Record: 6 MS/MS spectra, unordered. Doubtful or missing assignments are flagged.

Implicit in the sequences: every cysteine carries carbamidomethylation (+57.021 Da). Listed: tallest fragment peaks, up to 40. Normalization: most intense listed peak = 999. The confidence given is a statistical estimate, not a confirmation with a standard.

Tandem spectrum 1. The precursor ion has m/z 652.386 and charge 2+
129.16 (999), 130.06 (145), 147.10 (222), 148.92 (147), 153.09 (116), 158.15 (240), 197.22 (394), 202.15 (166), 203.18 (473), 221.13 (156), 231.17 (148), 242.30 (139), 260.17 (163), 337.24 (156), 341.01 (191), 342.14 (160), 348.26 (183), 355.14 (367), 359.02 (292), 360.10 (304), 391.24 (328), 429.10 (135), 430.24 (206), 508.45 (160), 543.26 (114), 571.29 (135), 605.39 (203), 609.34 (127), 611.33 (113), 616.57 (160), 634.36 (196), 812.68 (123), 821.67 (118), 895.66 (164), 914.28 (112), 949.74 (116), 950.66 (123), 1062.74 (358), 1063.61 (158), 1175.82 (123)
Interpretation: KIIQTDLTMLK
Estimated confidence: almost certain
Competing matches: none found
Mods: none; Elemental formula: C58H106N14O17S; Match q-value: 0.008; From protein: Serine/threonine-protein kinase tousled-like 1 (TLK1, Q9UKI8); Residues: 210-220
Peak annotations: y1-H2O+ (129.16), y1+ (147.10), y2+ (260.17), b3-H2O+ (337.24), b3+ (355.14), y3+ (391.24), y5+ (605.39), y9+ (1062.74), y9+ M+1 (1063.61)

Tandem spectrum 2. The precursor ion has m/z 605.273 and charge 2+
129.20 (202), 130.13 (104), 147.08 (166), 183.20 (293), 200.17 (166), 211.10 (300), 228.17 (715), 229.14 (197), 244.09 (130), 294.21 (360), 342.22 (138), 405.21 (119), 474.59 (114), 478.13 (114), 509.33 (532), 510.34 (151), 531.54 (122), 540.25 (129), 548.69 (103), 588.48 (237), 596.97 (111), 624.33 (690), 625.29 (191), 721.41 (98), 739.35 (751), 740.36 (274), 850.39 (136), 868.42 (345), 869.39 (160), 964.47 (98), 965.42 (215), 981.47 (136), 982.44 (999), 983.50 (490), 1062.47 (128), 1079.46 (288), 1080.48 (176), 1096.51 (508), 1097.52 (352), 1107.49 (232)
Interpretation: INNEDN(deam)SQFK
Estimated confidence: highly likely
Competing matches: INNEDNSQ(deam)FK, less likely
Mods: deamidation on N6; Elemental formula: C50H76N14O21; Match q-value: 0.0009; From protein: Serine/threonine-protein kinase tousled-like 1 (TLK1, Q9UKI8); Residues: 438-447
Peak annotations under the best match: y1-H2O+ (129.20), y1+ (147.08), a2+ (200.17), b2-NH3+ (211.10), b2+ (228.17), y2+ (294.21), b3+ (342.22), y3-NH3+ (405.21), y4+ (509.33), y4+ M+1 (510.34), y9++ (548.69), y5+ (624.33), y5+ M+1 (625.29), y6-H2O+ (721.41), y6+ (739.35), y6+ M+1 (740.36), y7-H2O+ (850.39), y7+ (868.42), y7+ M+1 (869.39), y8-H2O+ (964.47), y8-NH3+ (965.42), y8+ (982.44), y8+ M+1 (983.50), y9-NH3+ (1079.46), y9-NH3+ M+1 (1080.48), y9+ (1096.51), y9+ M+1 (1097.52)

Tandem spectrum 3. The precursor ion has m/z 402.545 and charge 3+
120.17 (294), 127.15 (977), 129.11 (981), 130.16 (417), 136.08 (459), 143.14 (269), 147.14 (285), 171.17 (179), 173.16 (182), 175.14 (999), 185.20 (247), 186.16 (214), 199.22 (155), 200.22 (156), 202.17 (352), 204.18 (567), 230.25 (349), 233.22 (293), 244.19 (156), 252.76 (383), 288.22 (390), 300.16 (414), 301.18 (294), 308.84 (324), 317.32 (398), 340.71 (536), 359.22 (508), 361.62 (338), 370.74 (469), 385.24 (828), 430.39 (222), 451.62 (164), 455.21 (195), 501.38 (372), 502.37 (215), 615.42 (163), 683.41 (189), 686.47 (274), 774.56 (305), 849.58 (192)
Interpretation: AMTKDNN(deam)LLGK
Estimated confidence: about even
Competing matches: AMTKDN(deam)NLLGK, about even
Peak annotations under the best match: y1-H2O+ (129.11), y1+ (147.14), a2+ (175.14), b2-H2O+ (185.20), y2+ (204.18), y3+ (317.32), y4+ (430.39), y8++ (451.62), y7+ (774.56)

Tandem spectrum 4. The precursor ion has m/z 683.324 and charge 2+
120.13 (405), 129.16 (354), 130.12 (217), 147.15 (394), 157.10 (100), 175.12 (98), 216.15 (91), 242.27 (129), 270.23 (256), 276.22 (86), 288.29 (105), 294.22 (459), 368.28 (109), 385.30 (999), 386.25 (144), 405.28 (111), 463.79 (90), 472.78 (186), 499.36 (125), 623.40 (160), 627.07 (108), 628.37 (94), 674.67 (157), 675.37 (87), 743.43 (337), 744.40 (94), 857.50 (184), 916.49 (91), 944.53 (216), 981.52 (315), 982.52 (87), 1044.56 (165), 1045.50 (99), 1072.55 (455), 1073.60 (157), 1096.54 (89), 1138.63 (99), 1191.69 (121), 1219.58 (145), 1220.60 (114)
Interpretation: RIN(deam)NEDNSQFK
Estimated confidence: almost certain
Competing matches: none found
Mods: deamidation on N3; Elemental formula: C56H88N18O22; From protein: Serine/threonine-protein kinase tousled-like 1 (TLK1, Q9UKI8); Residues: 437-447
Peak annotations: imm(F) (120.13), a1+ (129.16), y1+ (147.15), a2+ (242.27), b2+ (270.23), y2-H2O+ (276.22), y2+ (294.22), b3-NH3+ (368.28), b3+ (385.30), b3+ M+1 (386.25), y3-NH3+ (405.28), b8++ (472.78), b4+ (499.36), y5+ (623.40), b5+ (628.37), parent-H2O++ (674.67), b6+ (743.43), b6+ M+1 (744.40), b7+ (857.50), a8+ (916.49), b8+ (944.53), y8+ (981.52), y8+ M+1 (982.52), a9+ (1044.56), b9+ (1072.55), b9+ M+1 (1073.60), y9+ (1096.54), y10-H2O+ or a10+ (1191.69), b10+ (1219.58), b10+ M+1 (1220.60)

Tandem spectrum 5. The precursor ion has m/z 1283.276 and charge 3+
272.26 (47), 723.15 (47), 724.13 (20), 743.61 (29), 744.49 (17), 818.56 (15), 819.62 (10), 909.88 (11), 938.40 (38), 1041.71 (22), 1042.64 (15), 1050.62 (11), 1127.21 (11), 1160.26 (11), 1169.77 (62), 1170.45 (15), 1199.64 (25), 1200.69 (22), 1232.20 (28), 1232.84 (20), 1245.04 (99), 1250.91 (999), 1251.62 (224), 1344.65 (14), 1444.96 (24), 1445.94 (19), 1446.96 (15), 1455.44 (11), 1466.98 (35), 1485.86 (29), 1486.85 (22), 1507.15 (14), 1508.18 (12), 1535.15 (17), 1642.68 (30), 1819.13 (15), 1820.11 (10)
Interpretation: none found

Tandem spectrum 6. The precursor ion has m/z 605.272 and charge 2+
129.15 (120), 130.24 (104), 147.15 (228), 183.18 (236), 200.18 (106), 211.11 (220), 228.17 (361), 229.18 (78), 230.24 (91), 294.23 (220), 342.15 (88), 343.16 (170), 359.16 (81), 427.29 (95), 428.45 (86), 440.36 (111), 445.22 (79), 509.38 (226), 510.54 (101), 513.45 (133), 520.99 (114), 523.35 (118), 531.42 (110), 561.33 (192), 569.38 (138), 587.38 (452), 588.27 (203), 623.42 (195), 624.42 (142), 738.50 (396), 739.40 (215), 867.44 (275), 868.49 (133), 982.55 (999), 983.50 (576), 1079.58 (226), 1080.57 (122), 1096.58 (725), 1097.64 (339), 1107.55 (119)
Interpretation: INN(deam)EDNSQFK
Estimated confidence: more likely than not
Competing matches: INNEDN(deam)SQFK, less likely
From protein: Serine/threonine-protein kinase tousled-like 1 (TLK1, Q9UKI8); Residues: 438-447
Peak annotations under the best match: y1-H2O+ (129.15), y1+ (147.15), a2+ (200.18), b2-NH3+ (211.11), b2+ (228.17), y2+ (294.23), b3+ (343.16), y4+ (509.38), y4+ M+1 (510.54), b5-H2O+ (569.38), b5+ (587.38), b5+ M+1 (588.27), y5+ (623.42), y6+ (738.50), y6+ M+1 (739.40), y7+ (867.44), y7+ M+1 (868.49), y8+ (982.55), y8+ M+1 (983.50), y9-NH3+ (1079.58), y9-NH3+ M+1 (1080.57), y9+ (1096.58), y9+ M+1 (1097.64)

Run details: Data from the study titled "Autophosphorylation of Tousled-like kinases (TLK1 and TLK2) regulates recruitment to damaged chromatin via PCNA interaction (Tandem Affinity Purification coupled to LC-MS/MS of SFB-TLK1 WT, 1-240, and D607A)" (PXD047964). Organism: Homo sapiens. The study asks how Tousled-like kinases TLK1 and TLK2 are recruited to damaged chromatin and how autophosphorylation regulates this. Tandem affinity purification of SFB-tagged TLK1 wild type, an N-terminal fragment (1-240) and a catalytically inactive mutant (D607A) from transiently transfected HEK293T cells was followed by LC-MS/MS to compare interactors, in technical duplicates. SFB-tagged TLK1 baits purified by streptavidin then S-protein agarose from HEK293T lysates; short in-gel trypsin digestion, C18 desalting; nanoLC on CSH C18 column, Orbitrap Fusion Lumos, data-dependent top-10 HCD. The proteins had been digested by trypsin. What were the spectra measured on? Orbitrap Fusion Lumos. Fragment masses are of low resolution, good to about 0.5 m/z.